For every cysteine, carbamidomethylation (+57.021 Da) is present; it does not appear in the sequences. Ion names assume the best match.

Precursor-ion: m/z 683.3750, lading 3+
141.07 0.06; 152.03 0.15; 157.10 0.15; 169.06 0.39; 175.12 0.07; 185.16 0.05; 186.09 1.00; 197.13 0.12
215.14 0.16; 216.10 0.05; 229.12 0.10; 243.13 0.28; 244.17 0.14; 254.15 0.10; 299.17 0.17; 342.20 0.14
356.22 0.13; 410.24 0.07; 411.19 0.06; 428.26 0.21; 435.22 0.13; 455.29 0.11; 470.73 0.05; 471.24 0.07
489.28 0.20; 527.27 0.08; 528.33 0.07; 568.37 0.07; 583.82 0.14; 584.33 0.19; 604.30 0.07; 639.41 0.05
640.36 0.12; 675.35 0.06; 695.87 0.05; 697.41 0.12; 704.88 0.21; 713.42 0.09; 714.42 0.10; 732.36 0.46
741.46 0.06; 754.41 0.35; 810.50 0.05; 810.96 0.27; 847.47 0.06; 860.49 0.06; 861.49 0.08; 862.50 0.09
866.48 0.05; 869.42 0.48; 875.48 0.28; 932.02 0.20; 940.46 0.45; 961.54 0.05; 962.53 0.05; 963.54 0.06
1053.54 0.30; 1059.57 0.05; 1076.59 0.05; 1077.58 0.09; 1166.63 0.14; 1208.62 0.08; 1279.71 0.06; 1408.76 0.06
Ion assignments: y1 +R 175.12; y4 +INS 489.28; y5 +D 604.30; y6 +A 675.35; y7 +G 732.36; y8 +H 869.42; y8^2 435.22; y9 +A 940.46; y9^2 470.73; y10 +L 1053.54; y10^2 527.27; y11 +L 1166.63; y11^2 583.82; y12 +L 1279.71; y13 +E 1408.76; y13^2 704.88; y14^2 +V 754.41; y15^2 +I 810.96; y16^2 +E 875.48; y17^2 +I 932.02; b2 +GQ 186.09; b3 +I 299.17; y13-H2O^2 695.87; y16-H2O^2 866.48; b2-NH3 169.06; b4-NH3 411.19; internal IE-CO 215.14; internal VE 229.12; internal IE 243.13; internal EIV 342.20; internal IEI 356.22; internal IEIV 455.29; internal EIVE 471.24
Suggested sequence: GQIEIVELLLAHGADINSR (0.99)
Elemental formula: C89H150N26O29 | Calculated mass: 2047.1062 Da | Error: -1.5 ppm | Intensity explained: 71% | Cleavages seen: 15 of 18 | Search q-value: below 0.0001 | Observed mass: 2047.103 Da

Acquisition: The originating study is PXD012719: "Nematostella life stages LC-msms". Organism: Nematostella vectensis. Digestion enzyme: trypsin. For these measurements the instrument was Q Exactive and fragmentation was done by HCD.